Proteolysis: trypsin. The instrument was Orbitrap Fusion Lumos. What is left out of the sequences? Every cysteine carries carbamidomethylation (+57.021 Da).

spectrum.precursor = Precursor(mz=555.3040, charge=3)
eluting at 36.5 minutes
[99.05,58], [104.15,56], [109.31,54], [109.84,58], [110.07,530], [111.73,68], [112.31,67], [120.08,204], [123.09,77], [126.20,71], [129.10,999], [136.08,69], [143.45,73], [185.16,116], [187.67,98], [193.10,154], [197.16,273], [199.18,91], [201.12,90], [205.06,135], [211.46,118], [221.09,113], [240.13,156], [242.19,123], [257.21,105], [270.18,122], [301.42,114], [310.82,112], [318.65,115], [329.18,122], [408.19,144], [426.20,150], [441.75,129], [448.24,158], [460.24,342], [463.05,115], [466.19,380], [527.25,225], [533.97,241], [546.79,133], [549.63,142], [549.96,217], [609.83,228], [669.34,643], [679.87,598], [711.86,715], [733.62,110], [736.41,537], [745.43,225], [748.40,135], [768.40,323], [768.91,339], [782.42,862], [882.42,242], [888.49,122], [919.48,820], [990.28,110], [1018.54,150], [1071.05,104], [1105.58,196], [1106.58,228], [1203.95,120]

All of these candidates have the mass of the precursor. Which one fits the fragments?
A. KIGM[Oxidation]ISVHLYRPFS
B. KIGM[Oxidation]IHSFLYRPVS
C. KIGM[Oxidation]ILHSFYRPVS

Answer: A
Matches among the b and y ions: 12 for A, 5 for B and 5 for C.

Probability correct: 0.99
Peak labels: 669.34 = y5, 782.42 = y6, 919.48 = y7, 460.24 = y7²⁺, 1018.54 = y8, 1105.58 = y9, 609.83 = y10²⁺, 711.86 = y12²⁺, 768.40 = y13²⁺, 242.19 = b2, 745.43 = b7, 441.75 = b8²⁺, 679.87 = y12-CH4SO²⁺, 736.41 = y13-CH4SO²⁺, 533.97 = parent-CH4SO³⁺, 549.63 = parent-NH3³⁺, 201.12 = internal-IS, 205.06 = internal-GM[Oxidation], 110.07 = immonium H, 120.08 = immonium F, 136.08 = immonium Y, 549.96 = parent-NH3³⁺ 13C, 768.91 = y13²⁺ 13C, 1106.58 = y9 13C